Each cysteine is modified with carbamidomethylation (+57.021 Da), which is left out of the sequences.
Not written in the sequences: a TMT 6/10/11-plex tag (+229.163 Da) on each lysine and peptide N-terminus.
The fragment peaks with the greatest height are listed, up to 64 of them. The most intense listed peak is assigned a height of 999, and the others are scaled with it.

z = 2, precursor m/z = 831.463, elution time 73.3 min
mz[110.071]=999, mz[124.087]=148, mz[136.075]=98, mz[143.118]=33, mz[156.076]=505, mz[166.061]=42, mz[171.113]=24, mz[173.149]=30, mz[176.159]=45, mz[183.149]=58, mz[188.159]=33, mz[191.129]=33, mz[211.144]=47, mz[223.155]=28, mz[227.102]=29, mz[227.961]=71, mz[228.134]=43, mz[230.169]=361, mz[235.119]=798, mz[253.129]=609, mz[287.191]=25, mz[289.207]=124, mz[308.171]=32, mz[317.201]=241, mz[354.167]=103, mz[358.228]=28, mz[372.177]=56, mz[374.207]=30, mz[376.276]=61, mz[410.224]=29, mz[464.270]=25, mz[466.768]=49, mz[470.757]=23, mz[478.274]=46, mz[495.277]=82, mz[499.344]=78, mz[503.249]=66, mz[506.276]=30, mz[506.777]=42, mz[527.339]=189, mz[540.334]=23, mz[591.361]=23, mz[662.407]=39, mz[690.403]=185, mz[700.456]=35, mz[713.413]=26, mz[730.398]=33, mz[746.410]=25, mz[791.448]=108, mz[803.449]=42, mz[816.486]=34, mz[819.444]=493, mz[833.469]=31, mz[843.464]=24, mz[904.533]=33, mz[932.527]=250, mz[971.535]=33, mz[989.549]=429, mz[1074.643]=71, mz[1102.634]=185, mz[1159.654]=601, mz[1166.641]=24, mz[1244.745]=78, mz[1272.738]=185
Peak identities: 156.076: y1 +H | 253.129: y2 +P | 730.398: y7 | 317.201: b1 +S | 527.339: b3 +PI | 690.403: b4 +Y | 819.444: b5 +E | 932.527: b6 +L | 989.549: b7 +G | 1102.634: b8 +L | 1159.654: b9 +G | 1272.738: b10 +L | 235.119: y2-H2O | 372.177: y3-H2O | 971.535: b7-H2O | 289.207: a1 | 499.344: a3 | 662.407: a4 | 791.448: a5 | 904.533: a6 | 1074.643: a8 | 1244.745: a10 | 143.118: internal LG-CO | 171.113: internal LG | 183.149: internal PI-CO | 211.144: internal PI | 228.134: internal GLG | 308.171: internal GLH | 374.207: internal PIY | 503.249: internal PIYE | 110.071: immonium H | 136.075: immonium Y | 230.169: cleaved tag
Top hit: SPIYELGLGLHPH
Certainty: firm
Calculated mass: 1660.9140 Da
Protein's organism: Drosophila melanogaster

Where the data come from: The sample was obtained from Drosophila melanogaster. Experimental condition: material: embryos; time: 18-24 h after egg laying; extract: anti-HA immunoprecipitation; mixed conditions: BRWD3-HA IP and Oregon-R control IP, 3 replicates each. Protease used: trypsin. Instrument: Orbitrap Fusion, HCD.